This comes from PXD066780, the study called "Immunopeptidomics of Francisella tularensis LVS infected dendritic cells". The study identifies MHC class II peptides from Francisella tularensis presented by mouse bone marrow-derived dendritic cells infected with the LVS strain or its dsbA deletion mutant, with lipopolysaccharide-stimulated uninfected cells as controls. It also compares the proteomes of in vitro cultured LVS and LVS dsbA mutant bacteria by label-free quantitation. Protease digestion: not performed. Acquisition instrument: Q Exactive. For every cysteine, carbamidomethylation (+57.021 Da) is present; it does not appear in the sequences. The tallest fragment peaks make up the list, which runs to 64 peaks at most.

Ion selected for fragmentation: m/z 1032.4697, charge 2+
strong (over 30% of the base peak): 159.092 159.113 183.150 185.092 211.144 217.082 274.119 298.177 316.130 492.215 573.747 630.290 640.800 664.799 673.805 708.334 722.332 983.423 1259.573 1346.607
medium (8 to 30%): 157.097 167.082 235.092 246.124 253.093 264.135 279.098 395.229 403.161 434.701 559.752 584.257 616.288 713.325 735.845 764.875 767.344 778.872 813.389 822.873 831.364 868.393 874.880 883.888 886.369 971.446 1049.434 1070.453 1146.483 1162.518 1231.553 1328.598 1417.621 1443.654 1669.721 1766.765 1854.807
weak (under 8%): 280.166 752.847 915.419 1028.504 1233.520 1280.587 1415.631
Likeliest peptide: IPSPPTYNSAHDYISWES
P(correct): 0.90
Mods: none
Monoisotopic mass: 2062.9272 Da
Cleavages seen: 8 of 17
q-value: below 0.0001
Protein match: Prostaglandin G/H synthase 1 (Ptgs1, P22437)
Organism: Mus musculus
Order taken from the database: I1-P2, P5-A10, H11-D12, S15-W16, E17-S18
Fragment assignments:
ion	m/z
immonium W	159.092
a2	183.150
b2	211.144
y2-H2O	217.082
y2	235.092
b3-H2O	280.166
b3	298.177
b4	395.229
y3-H2O	403.161
b12^2+	640.800
b13-H2O^2+	713.325
b13^2+	722.332
b14^2+	778.872
b15-H2O^2+	813.389
y15-H2O^2+	874.880
y15^2+	883.888
b16^2+	915.419
b10	1028.504
b12	1280.587
b13	1443.654
y14	1669.721
y15	1766.765